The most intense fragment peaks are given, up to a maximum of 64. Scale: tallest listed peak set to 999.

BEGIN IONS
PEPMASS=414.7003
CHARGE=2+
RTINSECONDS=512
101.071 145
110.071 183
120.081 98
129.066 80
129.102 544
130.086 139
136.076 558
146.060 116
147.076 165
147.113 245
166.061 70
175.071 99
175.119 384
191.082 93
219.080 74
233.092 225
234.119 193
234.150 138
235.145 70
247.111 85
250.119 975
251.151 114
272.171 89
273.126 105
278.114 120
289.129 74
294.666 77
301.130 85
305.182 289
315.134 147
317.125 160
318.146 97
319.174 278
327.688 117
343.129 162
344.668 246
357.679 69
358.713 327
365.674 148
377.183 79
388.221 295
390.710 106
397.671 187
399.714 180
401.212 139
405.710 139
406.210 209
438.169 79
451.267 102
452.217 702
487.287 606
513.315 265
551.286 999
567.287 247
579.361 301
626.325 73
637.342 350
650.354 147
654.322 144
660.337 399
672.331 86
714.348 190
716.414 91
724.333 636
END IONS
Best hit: NYVM[+15.9949]ASK 99%
Chemical formula: C35H57N9O12S | Calculated monoisotopic mass: 827.3847 Da | Cleavages seen: 5 of 6 | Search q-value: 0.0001 | From protein: Lipoprotein (Amuc_0700, B2UQ02) | Residues: 130-136 | Order taken from the database: A5-S6
Peaks accounted for: y1-H2O = 129.10, y1-NH3 = 130.09, imm. Y = 136.08, y1 = 147.11, a2 = 250.12, b2 = 278.11, y3 = 305.18, internal-VM[+15.9949]A = 318.15, y6++ = 357.68, b3 = 377.18, y4-CH4SO = 388.22, y4 = 452.22, y5-CH4SO = 487.29, y5 = 551.29, y6-CH4SO = 650.35, y6 = 714.35

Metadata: The origin of the sample is Akkermansia muciniphila ATCC BAA-835. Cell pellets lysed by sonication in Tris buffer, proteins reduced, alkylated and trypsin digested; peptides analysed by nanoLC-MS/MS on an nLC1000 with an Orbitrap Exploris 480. Sample conditions: strain: MucT (ATCC BAA-835); material: cells; medium: basal medium; treatment: vehicle control; time: 21 h. Digest: trypsin. Which instrument and fragmentation? Orbitrap Exploris 480 and HCD.